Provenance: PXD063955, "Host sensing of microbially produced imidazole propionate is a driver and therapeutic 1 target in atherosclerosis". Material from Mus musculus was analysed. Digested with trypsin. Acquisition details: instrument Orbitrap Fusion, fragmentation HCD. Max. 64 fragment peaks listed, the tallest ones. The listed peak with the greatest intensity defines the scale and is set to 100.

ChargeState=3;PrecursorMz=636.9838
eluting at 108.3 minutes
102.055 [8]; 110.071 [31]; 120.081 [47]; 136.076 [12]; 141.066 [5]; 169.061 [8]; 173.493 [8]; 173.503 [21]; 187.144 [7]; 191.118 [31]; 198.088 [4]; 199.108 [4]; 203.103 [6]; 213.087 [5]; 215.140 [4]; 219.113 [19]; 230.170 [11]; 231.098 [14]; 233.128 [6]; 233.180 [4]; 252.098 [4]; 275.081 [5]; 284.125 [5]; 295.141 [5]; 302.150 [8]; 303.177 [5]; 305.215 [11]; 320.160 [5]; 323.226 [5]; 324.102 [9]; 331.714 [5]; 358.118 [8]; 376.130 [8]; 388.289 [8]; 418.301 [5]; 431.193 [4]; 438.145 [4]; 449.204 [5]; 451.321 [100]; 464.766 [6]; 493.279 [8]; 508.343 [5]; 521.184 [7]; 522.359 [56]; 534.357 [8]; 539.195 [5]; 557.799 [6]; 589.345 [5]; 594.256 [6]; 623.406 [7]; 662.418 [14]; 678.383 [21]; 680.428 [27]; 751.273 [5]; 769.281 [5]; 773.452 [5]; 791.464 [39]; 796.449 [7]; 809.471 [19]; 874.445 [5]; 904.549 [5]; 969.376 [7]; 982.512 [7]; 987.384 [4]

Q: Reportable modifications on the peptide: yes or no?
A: Yes. Reportable: carbamidomethylation on C6 and a TMTpro tag on K14.

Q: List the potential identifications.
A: FATEYC[Carbamidomethyl]NTIEGTAK[TMTpro] (prob. 99%)

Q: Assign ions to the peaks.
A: 451.321 -> y1 +K[TMTpro]; 522.359 -> y2 +A; 623.406 -> y3 +T; 680.428 -> y4 +G; 809.471 -> y5 +E; 219.113 -> b2 +FA; 320.160 -> b3 +T; 449.204 -> b4 +E; 987.384 -> b8; 662.418 -> y4-H2O; 331.714 -> y4-H2O^2; 791.464 -> y5-H2O; 904.549 -> y6-H2O; 302.150 -> b3-H2O; 431.193 -> b4-H2O; 594.256 -> b5-H2O; 969.376 -> b8-H2O; 191.118 -> a2; 187.144 -> TI-CO internal; 203.103 -> TE-CO internal; 213.087 -> TE-H2O internal; 215.140 -> TI internal; 231.098 -> TE internal; 275.081 -> C[Carbamidomethyl]N internal; 324.102 -> YC[Carbamidomethyl] internal; 358.118 -> C[Carbamidomethyl]NT-H2O internal; 376.130 -> C[Carbamidomethyl]NT internal; 438.145 -> YC[Carbamidomethyl]N internal; 539.195 -> YC[Carbamidomethyl]NT internal; 102.055 -> immonium E; 120.081 -> immonium F; 136.076 -> immonium Y; 305.215 -> tag ion

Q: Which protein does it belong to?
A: Dynamin-1-like protein (Dnm1l, Q8K1M6), residues 340 to 353.

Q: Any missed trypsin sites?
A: The peptide contains none.

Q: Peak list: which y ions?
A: y1, y2, y3, y4 and y5.

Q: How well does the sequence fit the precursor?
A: Taking 636.9826 as the calculated m/z, the error equals +1.9 ppm.